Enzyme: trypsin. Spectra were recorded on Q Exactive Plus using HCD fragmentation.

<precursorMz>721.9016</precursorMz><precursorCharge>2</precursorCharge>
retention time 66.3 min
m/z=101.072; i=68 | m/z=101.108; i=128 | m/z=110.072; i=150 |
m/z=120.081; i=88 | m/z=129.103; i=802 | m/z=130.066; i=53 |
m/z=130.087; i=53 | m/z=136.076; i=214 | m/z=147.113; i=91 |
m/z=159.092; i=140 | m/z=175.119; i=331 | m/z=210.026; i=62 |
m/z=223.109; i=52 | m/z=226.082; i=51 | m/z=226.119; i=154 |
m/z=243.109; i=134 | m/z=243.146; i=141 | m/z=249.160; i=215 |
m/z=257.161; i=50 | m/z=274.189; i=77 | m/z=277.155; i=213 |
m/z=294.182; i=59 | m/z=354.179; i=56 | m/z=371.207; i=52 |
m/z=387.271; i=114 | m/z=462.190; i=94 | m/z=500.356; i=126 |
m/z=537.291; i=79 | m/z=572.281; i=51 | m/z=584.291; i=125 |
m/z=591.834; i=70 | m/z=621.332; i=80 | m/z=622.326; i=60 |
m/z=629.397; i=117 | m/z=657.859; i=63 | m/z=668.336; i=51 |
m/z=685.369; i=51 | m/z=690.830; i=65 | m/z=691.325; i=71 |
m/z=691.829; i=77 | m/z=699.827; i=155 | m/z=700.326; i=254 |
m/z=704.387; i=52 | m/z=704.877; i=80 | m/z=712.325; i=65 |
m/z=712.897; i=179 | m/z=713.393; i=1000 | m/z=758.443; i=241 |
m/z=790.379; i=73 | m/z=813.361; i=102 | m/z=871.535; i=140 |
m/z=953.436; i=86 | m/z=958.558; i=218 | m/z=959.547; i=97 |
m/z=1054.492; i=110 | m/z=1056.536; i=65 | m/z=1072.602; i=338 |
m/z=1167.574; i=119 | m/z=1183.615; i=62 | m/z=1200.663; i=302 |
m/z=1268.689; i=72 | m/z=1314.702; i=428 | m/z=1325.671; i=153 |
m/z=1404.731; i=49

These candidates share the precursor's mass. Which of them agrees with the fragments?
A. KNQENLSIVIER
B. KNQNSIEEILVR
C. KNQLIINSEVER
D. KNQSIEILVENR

The answer is B. Series b and y, matched ions: 9 for A, 18 for B, 8 for C and 8 for D.

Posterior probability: 0.99
Annotated peaks:
imm. Q: 101.072
a1: 101.108
y1: 175.119
b2-NH3: 226.119
internal NQ: 243.109
b2: 243.146
y2-NH3: 257.161
y2: 274.189
b3-NH3: 354.179
b3: 371.207
y3: 387.271
y4: 500.356
b5: 572.281
y10-H2O++: 591.834
y5: 629.397
y11++: 657.859
b6-NH3: 668.336
b6: 685.369
precursor-H2O++: 712.897
precursor-NH3++: 713.393
y6: 758.443
y7: 871.535
y8: 958.558
b9: 1056.536
y9: 1072.602
y10: 1200.663
b11: 1268.689
y11: 1314.702